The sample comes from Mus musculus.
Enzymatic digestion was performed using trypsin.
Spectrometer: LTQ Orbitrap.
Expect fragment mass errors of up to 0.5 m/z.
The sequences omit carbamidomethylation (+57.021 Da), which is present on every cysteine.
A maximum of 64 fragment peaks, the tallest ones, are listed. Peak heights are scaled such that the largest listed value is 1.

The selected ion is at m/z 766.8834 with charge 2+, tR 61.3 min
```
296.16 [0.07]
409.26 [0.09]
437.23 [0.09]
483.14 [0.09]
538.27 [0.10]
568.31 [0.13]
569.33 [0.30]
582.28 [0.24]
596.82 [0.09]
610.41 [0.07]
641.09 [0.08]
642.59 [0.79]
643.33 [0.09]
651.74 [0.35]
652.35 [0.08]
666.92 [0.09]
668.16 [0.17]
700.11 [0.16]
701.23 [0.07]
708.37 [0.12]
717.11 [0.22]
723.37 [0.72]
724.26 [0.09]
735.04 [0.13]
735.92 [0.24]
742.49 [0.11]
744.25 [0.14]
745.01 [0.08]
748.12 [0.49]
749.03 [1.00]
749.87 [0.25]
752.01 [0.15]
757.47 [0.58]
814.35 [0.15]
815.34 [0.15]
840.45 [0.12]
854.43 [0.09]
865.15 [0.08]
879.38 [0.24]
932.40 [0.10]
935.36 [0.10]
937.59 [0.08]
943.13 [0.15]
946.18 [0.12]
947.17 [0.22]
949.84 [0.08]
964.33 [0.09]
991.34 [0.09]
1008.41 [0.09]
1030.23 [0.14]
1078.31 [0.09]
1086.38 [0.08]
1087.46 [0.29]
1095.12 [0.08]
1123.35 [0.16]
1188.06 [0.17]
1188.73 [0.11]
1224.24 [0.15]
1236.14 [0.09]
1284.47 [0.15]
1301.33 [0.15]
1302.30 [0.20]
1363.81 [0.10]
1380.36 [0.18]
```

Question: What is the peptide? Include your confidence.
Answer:
1. VMNTGSQFVMEGVK[Label:13C(6)], probability 99%

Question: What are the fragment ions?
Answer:
ion	m/z
y5	569.33
y12-H2O²⁺	642.59
y12²⁺	651.74
y6	668.16
b7-H2O	700.11
b7-H2O+i	701.23
y13²⁺	717.11
p-H2O²⁺	757.47
b8	865.15
y8	943.13
b9-H2O	946.18
b9-NH3	947.17
b9	964.33
y9	1030.23
b10-NH3	1078.31
y10	1087.46
b10	1095.12
b11	1224.24
y12-H2O	1284.47
y12	1302.30
b13	1380.36

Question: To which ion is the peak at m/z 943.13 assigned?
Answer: m/z 943.13 is due to y8, that is, the last 8 residues (QFVMEGVK), charge 1+.